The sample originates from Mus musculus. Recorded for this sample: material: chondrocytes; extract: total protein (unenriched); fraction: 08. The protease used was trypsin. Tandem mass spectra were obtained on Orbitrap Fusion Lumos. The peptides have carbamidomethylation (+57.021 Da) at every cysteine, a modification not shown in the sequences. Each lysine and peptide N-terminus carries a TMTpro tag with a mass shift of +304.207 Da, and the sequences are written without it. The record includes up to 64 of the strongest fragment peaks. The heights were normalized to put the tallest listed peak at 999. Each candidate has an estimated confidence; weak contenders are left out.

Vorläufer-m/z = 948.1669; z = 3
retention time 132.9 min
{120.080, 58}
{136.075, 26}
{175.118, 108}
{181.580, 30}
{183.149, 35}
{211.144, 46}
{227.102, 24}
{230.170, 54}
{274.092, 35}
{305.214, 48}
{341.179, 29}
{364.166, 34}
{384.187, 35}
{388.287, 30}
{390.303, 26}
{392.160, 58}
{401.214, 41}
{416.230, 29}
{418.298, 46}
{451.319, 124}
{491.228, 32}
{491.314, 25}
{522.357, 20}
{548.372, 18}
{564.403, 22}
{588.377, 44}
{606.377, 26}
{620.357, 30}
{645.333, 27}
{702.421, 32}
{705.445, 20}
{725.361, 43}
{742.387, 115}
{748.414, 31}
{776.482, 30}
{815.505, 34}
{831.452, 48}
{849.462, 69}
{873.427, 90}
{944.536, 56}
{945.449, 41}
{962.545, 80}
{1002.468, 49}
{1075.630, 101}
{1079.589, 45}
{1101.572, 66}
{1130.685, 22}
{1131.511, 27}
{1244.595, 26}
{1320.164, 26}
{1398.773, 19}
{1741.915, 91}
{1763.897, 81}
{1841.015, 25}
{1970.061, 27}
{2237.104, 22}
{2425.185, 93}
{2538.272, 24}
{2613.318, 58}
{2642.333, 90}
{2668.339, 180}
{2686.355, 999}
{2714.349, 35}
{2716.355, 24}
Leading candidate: LSTVASTDILATVLEEMPPFPER plus a sodium ion in place of a proton (+21.982 Da), site not determined (prob. 0.90)
Source protein: AP-2 complex subunit alpha-2 (Ap2a2, P17427)
Precursor neutral mass: 2841.479 Da
Peak labels:
{120.080, 58} F immonium
{136.075, 26} none
{175.118, 108} y1
{181.580, 30} none
{183.149, 35} none
{211.144, 46} none
{227.102, 24} none
{230.170, 54} none
{274.092, 35} none
{305.214, 48} intact tag
{341.179, 29} none
{364.166, 34} none
{384.187, 35} y3-NH3
{388.287, 30} none
{390.303, 26} a1
{392.160, 58} none
{401.214, 41} y3
{416.230, 29} none
{418.298, 46} b1
{451.319, 124} none
{491.228, 32} none
{491.314, 25} none
{522.357, 20} none
{548.372, 18} none
{564.403, 22} none
{588.377, 44} none
{606.377, 26} b3
{620.357, 30} none
{645.333, 27} y5
{702.421, 32} none
{705.445, 20} b4
{725.361, 43} y6-NH3
{742.387, 115} y6
{748.414, 31} none
{776.482, 30} b5
{815.505, 34} none
{831.452, 48} none
{849.462, 69} none
{873.427, 90} y7
{944.536, 56} none
{945.449, 41} none
{962.545, 80} none
{1002.468, 49} y8
{1075.630, 101} none
{1079.589, 45} none
{1101.572, 66} b8
{1130.685, 22} none
{1131.511, 27} y9
{1244.595, 26} y10
{1320.164, 26} none
{1398.773, 19} b11
{1741.915, 91} y15
{1763.897, 81} none
{1841.015, 25} b15
{1970.061, 27} b16
{2237.104, 22} y20
{2425.185, 93} y22
{2538.272, 24} none
{2613.318, 58} none
{2642.333, 90} none
{2668.339, 180} none
{2686.355, 999} none
{2714.349, 35} none
{2716.355, 24} none